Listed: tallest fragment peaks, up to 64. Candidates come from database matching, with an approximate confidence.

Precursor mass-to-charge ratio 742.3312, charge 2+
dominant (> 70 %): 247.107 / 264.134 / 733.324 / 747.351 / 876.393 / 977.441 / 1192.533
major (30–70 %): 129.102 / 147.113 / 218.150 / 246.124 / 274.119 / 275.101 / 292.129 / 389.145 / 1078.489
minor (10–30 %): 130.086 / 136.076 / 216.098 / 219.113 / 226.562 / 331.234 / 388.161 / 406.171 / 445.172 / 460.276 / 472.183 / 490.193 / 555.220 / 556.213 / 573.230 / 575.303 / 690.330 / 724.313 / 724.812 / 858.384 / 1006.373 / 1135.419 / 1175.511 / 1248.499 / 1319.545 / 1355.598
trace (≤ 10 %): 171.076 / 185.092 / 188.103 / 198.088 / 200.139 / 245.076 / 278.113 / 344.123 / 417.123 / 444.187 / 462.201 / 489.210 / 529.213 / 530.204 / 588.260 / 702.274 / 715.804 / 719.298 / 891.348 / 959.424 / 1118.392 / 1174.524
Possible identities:
  QYNTTEGDDELAK 99%
PTMs: none | Chemical formula: C61H94N16O27 | Calculated monoisotopic mass: 1482.6474 Da | Precursor error: +0.3 ppm | Intensity explained: 79% | Backbone bonds with an ion: 12 of 12 | Source protein: Transcriptional regulator with HTH domain and aminotransferase domain (Ferpe_0343, H9UAE1) | Organism: Fervidobacterium pennivorans | Stretches of unproven order: none
Explained peaks: 147.113 (y1), 218.150 (y2), 331.234 (y3), 460.276 (y4), 575.303 (y5), 690.330 (y6), 747.351 (y7), 876.393 (y8), 977.441 (y9), 1078.489 (y10), 1192.533 (y11), 1355.598 (y12), 292.129 (b2), 406.171 (b3), 129.102 (y1-H2O), 130.086 (y1-NH3), 200.139 (y2-H2O), 858.384 (y8-H2O), 959.424 (y9-H2O), 1174.524 (y11-H2O), 1175.511 (y11-NH3), 588.260 (y11-NH3²⁺), 274.119 (b2-H2O), 275.101 (b2-NH3), 388.161 (b3-H2O), 389.145 (b3-NH3), 489.210 (b4-H2O), 490.193 (b4-NH3), 719.298 (b6-H2O), 891.348 (b8-H2O), 1006.373 (b9-H2O), 1135.419 (b10-H2O), 1248.499 (b11-H2O), 1319.545 (b12-H2O), 264.134 (a2), 733.324 (parent-H2O²⁺), 188.103 (int. NT-CO), 198.088 (int. NT-H2O), 216.098 (int. NT), 245.076 (int. DE), 278.113 (int. YN), 417.123 (int. EGDD), 136.076 (immonium Y)

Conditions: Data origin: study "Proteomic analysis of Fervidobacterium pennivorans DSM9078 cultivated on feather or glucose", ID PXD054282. Material from Fervidobacterium pennivorans DSM 9078 was analysed. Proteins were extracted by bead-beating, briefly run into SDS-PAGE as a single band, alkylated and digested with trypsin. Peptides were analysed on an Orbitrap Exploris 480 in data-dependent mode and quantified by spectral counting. Conditions of this sample: strain: DSM 9078; genome: CP003260. Digestion was done with trypsin. Spectra from Orbitrap Exploris 480.